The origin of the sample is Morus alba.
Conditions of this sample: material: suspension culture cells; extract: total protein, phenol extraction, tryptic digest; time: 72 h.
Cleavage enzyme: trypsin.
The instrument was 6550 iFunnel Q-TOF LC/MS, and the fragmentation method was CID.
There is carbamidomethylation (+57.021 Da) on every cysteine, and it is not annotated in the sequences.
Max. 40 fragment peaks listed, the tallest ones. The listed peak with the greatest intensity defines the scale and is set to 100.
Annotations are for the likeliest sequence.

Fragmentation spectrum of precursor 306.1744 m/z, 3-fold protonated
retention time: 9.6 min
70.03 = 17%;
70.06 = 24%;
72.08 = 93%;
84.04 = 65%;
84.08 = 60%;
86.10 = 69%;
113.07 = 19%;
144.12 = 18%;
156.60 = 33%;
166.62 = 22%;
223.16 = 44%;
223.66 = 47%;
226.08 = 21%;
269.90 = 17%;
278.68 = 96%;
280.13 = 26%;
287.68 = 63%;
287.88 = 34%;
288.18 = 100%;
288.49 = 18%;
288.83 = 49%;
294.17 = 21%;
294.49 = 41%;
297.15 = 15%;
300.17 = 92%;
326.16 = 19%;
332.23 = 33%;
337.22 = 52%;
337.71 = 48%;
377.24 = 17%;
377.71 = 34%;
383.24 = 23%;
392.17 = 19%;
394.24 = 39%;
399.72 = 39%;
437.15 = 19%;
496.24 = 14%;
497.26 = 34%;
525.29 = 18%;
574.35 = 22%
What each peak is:
- 72.08: V immonium
- 84.04: E-H2O immonium
- 86.10: L/I immonium
- 166.62: y(3)(2+)
- 226.08: b(2)-H2O
- 278.68: y(5)-H2O(2+)
- 287.68: y(5)(2+)
- 300.17: parent-H2O(3+)
- 332.23: y(3)
- 337.22: y(6)(2+)
- 394.24: y(7)(2+)
Shortlist:
1. ENVEIGKK [85%]
2. anything else [15%]
Elemental formula: C39H69N11O14
Mass error: -1.3 ppm
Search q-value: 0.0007
Protein: Pectinesterase (L484_012896, W9S4J9)
Location: 281-288
Precursor neutral mass: 915.501 Da